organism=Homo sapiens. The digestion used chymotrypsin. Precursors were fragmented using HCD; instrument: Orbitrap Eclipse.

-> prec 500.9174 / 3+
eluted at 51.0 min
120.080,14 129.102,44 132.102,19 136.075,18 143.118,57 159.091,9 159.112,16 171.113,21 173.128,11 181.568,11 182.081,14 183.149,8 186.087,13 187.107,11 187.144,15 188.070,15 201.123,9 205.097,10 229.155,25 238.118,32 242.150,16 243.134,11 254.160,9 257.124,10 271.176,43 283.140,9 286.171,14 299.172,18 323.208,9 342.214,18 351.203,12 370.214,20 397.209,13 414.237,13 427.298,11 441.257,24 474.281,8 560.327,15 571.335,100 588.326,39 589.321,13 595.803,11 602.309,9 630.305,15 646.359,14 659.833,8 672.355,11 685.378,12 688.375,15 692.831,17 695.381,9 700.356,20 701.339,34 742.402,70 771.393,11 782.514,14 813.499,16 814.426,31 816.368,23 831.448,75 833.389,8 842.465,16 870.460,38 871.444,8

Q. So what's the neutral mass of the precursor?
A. 1499.730 Da, from (m/z − 1.00728) × 3.

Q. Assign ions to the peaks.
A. 205.097 y1 +W; 474.281 y3 +RL; 571.335 y4 +P; 286.171 y4++; 685.378 y5 +N; 742.402 y6 +G; 871.444 y7 +E; 701.339 y11++; 630.305 b5; 816.368 b7 +EG; 692.831 y11-NH3++; 602.309 a5; 159.091 imm(W)

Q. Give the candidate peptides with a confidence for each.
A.
1) VNRMEEGNPRLW, near certain, 99%